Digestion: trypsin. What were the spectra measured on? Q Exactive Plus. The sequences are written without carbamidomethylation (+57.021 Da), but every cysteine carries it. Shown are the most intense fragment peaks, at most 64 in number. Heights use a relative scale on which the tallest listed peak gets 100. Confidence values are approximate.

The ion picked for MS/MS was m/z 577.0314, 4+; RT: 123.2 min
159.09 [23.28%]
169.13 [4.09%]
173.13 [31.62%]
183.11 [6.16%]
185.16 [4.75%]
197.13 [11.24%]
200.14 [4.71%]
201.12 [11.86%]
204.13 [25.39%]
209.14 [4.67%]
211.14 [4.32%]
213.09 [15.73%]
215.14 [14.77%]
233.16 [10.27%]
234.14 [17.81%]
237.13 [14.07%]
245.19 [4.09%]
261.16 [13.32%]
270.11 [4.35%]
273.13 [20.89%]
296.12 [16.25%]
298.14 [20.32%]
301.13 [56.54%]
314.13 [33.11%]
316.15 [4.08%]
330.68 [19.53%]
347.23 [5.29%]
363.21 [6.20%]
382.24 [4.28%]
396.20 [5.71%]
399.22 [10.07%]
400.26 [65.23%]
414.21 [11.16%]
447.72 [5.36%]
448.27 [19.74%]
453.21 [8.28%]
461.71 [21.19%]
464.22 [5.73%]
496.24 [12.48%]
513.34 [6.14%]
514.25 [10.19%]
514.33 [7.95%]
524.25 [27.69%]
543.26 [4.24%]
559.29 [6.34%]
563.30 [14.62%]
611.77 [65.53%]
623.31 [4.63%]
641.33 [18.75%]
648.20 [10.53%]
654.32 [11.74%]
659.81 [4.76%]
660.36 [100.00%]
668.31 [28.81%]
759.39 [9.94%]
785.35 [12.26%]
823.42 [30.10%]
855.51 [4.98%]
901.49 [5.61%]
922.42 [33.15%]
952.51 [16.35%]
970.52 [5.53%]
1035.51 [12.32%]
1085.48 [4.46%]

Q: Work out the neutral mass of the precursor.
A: In daltons, 2304.096, from (m/z − 1.00728) × 4.

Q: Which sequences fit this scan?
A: HYLEAGNHWNIFYPDTLSK
P(correct): 99%

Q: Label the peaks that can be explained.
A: 159.09 immonium W, 173.13 int(LS-CO), 183.11 int(LS-H2O), 197.13 int(TL-H2O), 201.12 int(LS), 213.09 int(PD), 215.14 int(TL), 233.16 int(IF-CO), 234.14 y2, 261.16 int(IF), 273.13 a2, 296.12 int(PDT-H2O), 301.13 b2, 314.13 int(PDT), 330.68 y6^2+, 347.23 y3, 396.20 b3-H2O, 414.21 b3, 448.27 y4, 461.71 b8^2+, 514.25 int(PDTLS), 543.26 b4, 563.30 y5, 611.77 b10^2+, 659.81 b11-NH3^2+, 660.36 y6, 668.31 b11^2+, 785.35 b7, 823.42 y7, 922.42 b8